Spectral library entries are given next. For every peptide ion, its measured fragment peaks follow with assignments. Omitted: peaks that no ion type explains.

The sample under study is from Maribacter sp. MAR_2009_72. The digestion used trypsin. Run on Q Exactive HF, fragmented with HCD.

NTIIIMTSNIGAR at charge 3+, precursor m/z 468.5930
303.1779/100.0 (y3)
175.1192/52.4 (y1)
104.0532/42.8 (M immonium)
530.3087/36.0 (y5)
617.3350/34.8 (y6)
718.3814/32.5 (y7)
329.1815/30.2 (b3)
442.2682/28.7 (b4)
216.0980/26.5 (b2)
311.1711/26.1 (b3-H2O)
416.2675/25.5 (y4)
849.4255/17.8 (y8)
158.0928/17.1 (y1-NH3)
Estimated confidence: 99%

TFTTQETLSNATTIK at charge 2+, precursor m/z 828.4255
1077.5771/100.0 (y10)
221.1283/98.0 (a2)
249.1225/80.9 (b2)
948.5408/68.4 (y9)
734.4016/60.9 (y7)
1189.6292/53.2 (y11-NH3 13C)
1188.6226/43.2 (y11-NH3)
1306.6910/35.6 (y12)
1205.6431/31.8 (y11)
129.1022/30.2 (y1-H2O)
1407.7435/29.8 (y13)
847.4899/28.9 (y8)
120.0805/26.9 (F immonium)
147.1124/26.2 (y1)
258.1077/21.8 (internal-QE)
1059.5582/21.6 (y10-H2O)
433.2094/19.0 (b4-H2O)
332.1575/18.4 (b3-H2O)
350.1712/17.5 (b3)
462.2908/16.7 (y4)
819.4185/16.3 (precursor-H2O^2)
647.3682/15.9 (y6)
Estimated confidence: 99%